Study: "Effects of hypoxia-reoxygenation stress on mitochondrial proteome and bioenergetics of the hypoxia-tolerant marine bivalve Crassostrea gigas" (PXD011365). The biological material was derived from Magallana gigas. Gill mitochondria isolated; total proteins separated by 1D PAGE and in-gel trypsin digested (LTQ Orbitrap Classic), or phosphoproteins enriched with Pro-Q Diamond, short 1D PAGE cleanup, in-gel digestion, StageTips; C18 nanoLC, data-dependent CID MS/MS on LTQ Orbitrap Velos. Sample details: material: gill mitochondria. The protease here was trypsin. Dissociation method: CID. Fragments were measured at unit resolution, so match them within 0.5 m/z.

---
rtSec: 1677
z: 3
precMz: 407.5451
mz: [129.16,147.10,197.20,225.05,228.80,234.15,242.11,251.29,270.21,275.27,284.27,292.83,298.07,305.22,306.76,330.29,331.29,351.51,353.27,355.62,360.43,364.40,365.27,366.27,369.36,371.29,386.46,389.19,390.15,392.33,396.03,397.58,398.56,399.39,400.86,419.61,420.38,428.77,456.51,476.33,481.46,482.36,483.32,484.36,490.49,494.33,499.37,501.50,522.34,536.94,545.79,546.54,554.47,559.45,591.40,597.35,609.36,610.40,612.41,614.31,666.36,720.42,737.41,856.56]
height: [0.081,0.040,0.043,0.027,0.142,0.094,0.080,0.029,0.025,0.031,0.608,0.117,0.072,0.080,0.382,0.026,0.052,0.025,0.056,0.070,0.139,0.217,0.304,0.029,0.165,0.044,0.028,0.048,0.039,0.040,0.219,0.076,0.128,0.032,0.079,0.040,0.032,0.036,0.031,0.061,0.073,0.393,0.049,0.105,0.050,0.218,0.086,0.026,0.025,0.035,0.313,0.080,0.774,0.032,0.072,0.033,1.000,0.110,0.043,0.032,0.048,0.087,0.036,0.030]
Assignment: LKEIQDEMSK
ID confidence: very strong, 99%
Modifications: none | Elemental formula: C51H89N13O19S | Mass error: +1.3 ppm | Bonds covered: 9 of 9 | Protein: UspA domain-containing protein (A0A8W8LQ90) | Protein positions: 56-65 | Taxon: Magallana gigas | Observed mass: 1219.613 Da
Labelled peaks:
- 609.36: y5
- 554.47: y9(2+)
- 306.76: b5(2+)
- 365.27: y3
- 494.33: y4
- 364.40: b6(2+)
- 369.36: y6(2+)
- 360.43: y6-H2O(2+)
- 610.40: y5 iso1
- 484.36: b4
- 234.15: y2
- 129.16: y1-H2O
- 242.11: b2
- 305.22: y5(2+)
- 476.33: y4-H2O
- 353.27: b3-H2O
- 371.29: b3
- 612.41: b5
- 147.10: y1
- 428.77: b7(2+)
- 737.41: y6
- 856.56: b7
- 366.27: y3 iso1